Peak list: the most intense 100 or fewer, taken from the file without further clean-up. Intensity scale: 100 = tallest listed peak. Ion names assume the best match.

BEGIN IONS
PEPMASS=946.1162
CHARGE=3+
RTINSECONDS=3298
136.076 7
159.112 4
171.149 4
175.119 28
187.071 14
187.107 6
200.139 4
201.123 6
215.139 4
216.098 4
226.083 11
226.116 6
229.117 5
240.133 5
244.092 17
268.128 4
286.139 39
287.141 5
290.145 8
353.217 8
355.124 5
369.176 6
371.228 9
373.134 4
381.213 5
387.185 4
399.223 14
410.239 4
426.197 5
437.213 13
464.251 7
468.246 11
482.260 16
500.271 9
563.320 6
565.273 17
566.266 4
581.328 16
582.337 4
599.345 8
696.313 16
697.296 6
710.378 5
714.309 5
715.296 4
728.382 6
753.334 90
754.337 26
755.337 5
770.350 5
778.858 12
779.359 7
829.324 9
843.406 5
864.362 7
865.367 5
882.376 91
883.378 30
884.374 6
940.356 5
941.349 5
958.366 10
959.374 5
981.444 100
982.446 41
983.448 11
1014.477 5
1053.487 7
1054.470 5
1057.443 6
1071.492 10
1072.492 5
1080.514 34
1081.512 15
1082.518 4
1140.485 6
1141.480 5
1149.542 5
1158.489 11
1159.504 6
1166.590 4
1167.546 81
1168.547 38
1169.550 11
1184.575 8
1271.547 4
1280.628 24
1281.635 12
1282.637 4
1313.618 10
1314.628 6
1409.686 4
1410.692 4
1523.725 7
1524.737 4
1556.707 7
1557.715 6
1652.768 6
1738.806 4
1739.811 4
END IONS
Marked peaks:
* 175.119 = y1
* 290.145 = y2
* 437.213 = y3
* 565.273 = y4
* 696.313 = y5
* 753.334 = y6
* 882.376 = y7
* 981.444 = y8
* 1080.514 = y9
* 1167.546 = y10
* 1280.628 = y11
* 1523.725 = y13
* 1652.768 = y14
* 187.071 = b2
* 286.139 = b3
* 399.223 = b4
* 500.271 = b5
* 599.345 = b6
* 728.382 = b7
* 843.406 = b8
* 1014.477 = b10
* 1071.492 = b11
* 1184.575 = b12
* 1313.618 = b13
* 1556.707 = b15
* 864.362 = y7-H2O
* 1149.542 = y10-H2O
* 268.128 = b3-H2O
* 381.213 = b4-H2O
* 482.260 = b5-H2O
* 581.328 = b6-H2O
* 710.378 = b7-H2O
* 1053.487 = b11-H2O
* 1054.470 = b11-NH3
* 1738.806 = b17-H2O
* 371.228 = a4
* 159.112 = int(SV-CO)
* 187.107 = int(SV)
* 201.123 = int(TV)
* 215.139 = int(IT)
* 216.098 = int(EN-CO)
* 226.083 = int(EN-H2O)
* 229.117 = int(VE)
* 244.092 = int(EN)
* 355.124 = int(ENE-H2O)
* 373.134 = int(ENE)
* 287.141 = b3 isotope
* 754.337 = y6 isotope
* 755.337 = y6 2nd isotope
* 865.367 = y7-H2O isotope
* 883.378 = y7 isotope
* 884.374 = y7 2nd isotope
* 982.446 = y8 isotope
* 983.448 = y8 2nd isotope
* 1072.492 = b11 isotope
* 1081.512 = y9 isotope
* 1082.518 = y9 2nd isotope
* 1168.547 = y10 isotope
* 1169.550 = y10 2nd isotope
* 1281.635 = y11 isotope
* 1282.637 = y11 2nd isotope
* 1314.628 = b13 isotope
* 1524.737 = y13 isotope
* 1557.715 = b15 isotope
* 1739.811 = b17-H2O isotope
Best match: EGVITVEDGNGLENELSVVEGMQFDR [confident, 99%]
Mods: none
Theoretical neutral mass: 2835.3233 Da
Error: +1.2 ppm
Share of listed intensity explained: 83%
Bonds covered: 22 of 25
Precursor neutral mass: 2835.327 Da

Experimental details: Species in the dataset: Legionella pneumophila subsp. pneumophila and Legionella pneumophila subsp. pneumophila str. Philadelphia 1. Sample details: strain: Philadelphia 1 (ATCC 33152); extract: StrepXT affinity purification, SDS-PAGE gel band. enzyme=trypsin. Which instrument? Orbitrap Exploris 240.